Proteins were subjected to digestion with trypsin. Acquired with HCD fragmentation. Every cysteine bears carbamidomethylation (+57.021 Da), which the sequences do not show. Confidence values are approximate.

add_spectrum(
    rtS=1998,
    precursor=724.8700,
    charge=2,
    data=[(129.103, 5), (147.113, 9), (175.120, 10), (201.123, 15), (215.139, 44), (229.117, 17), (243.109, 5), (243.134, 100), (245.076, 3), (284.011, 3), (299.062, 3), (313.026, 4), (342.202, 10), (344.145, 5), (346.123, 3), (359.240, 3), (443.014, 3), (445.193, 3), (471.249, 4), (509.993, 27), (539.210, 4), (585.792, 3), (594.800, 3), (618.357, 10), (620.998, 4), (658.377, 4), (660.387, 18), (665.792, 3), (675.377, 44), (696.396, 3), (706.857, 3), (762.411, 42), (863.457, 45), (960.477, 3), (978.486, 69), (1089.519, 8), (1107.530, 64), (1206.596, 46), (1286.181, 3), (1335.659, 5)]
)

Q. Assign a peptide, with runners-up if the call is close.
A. IEVQ[Deamidated]DTSGGTTALR
Confidence in the match: secure

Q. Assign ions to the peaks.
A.
  175.120 y1
  359.240 y3
  618.357 y6
  675.377 y7
  762.411 y8
  863.457 y9
  978.486 y10
  1107.530 y11
  1206.596 y12
  243.134 b2
  342.202 b3
  471.249 b4
  960.477 y10-H2O
  1089.519 y11-H2O
  594.800 y12-H2O^2+
  215.139 a2
  201.123 internal EV-CO
  229.117 internal EV
  245.076 internal Q[Deamidated]D
  344.145 internal VQ[Deamidated]D
  346.123 internal Q[Deamidated]DT
  445.193 internal VQ[Deamidated]DT

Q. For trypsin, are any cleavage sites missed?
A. The peptide contains none.

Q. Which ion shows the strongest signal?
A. The signal at m/z 243.134 is annotated b2: the first 2 residues (IE), charge 1+.

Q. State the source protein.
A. DNA damage-binding protein 1 (DDB1, Q16531), residues 740 to 753.